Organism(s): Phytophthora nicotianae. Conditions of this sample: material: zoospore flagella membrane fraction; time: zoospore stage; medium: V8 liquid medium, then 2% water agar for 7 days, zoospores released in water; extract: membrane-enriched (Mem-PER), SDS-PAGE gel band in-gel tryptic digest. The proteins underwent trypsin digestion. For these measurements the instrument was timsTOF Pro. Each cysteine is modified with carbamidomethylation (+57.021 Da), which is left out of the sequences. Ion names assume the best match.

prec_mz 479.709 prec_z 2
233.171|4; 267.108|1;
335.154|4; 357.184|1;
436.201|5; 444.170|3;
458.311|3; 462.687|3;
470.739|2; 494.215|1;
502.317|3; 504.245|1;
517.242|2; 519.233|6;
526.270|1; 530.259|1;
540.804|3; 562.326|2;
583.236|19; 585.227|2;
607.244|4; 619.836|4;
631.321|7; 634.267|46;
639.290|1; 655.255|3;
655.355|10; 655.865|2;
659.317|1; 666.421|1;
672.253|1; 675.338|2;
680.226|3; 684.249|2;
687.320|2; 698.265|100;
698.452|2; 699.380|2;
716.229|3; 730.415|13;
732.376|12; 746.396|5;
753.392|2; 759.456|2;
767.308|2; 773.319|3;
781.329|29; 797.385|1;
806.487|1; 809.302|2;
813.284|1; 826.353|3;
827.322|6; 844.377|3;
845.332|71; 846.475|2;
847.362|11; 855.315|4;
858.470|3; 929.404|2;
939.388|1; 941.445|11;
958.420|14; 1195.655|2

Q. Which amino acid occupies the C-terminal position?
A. R (arginine).

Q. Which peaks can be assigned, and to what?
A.
m/z 698.265: y5
m/z 845.332: y6
m/z 634.267: y5-CH4SO
m/z 583.236: y4
m/z 958.420: precursor
m/z 827.322: y6-H2O
m/z 436.201: y3
m/z 335.154: y2

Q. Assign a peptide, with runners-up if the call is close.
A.
  LFDM[Oxidation]TCR (0.99)

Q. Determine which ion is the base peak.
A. The ion y5 accounts for m/z 698.265: the last 5 residues (DMTCR), charge 1+.